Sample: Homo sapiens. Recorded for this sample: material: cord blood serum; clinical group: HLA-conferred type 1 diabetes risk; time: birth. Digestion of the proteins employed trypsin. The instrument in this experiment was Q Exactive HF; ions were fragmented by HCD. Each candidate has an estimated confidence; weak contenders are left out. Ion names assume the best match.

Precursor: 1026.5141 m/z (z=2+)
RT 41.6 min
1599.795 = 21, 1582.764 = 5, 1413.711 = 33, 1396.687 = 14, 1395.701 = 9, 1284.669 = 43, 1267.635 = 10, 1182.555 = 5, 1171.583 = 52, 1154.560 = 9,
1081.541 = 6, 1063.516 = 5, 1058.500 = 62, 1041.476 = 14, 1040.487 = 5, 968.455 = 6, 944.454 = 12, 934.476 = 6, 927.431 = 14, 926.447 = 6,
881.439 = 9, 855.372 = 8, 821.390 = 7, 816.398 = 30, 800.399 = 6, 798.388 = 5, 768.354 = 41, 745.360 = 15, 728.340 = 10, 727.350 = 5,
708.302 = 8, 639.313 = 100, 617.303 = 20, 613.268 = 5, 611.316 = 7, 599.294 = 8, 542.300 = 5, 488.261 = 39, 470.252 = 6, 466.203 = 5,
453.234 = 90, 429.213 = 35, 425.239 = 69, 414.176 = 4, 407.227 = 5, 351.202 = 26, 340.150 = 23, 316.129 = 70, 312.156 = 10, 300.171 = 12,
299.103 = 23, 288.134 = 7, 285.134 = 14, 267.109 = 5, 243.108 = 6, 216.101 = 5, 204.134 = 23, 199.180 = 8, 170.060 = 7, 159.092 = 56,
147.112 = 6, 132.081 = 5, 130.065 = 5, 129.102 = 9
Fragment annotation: y(1)-H2O (129.10), y(1) (147.11), immonium W (159.09), y(2) (204.13), internal NQ (243.11), internal EH (267.11), internal HF (285.13), internal WE-CO (288.13), internal IW (300.17), a(3) (312.16), internal WE (316.13), b(3) (340.15), y(3) (351.20), internal EHF (414.18), a(4) (425.24), internal IWE (429.21), b(4) (453.23), internal AQEH (466.20), y(4)-H2O (470.25), y(4) (488.26), internal LIWE (542.30), y(5)-H2O (599.29), a(5) (611.32), y(5) (617.30), b(5) (639.31), y(6)-H2O (727.35), y(6)-NH3 (728.34), y(6) (745.36), b(6) (768.35), y(7)-H2O (798.39), y(13)++ (800.40), y(7) (816.40), b(7) (881.44), y(8)-H2O (926.45), y(8)-NH3 (927.43), y(8) (944.45), y(9)-H2O (1040.49), y(9)-NH3 (1041.48), y(9) (1058.50), y(10)-NH3 (1154.56), y(10) (1171.58), y(11)-NH3 (1267.64), y(11) (1284.67), y(12)-H2O (1395.70), y(12)-NH3 (1396.69), y(12) (1413.71), y(13)-NH3 (1582.76), y(13) (1599.80)
Match: [-18.0106]-EDLIWELLNQAQEHFGK (confidence 75%) / none of these (confidence 25%)
Neutral mass: 2051.014 Da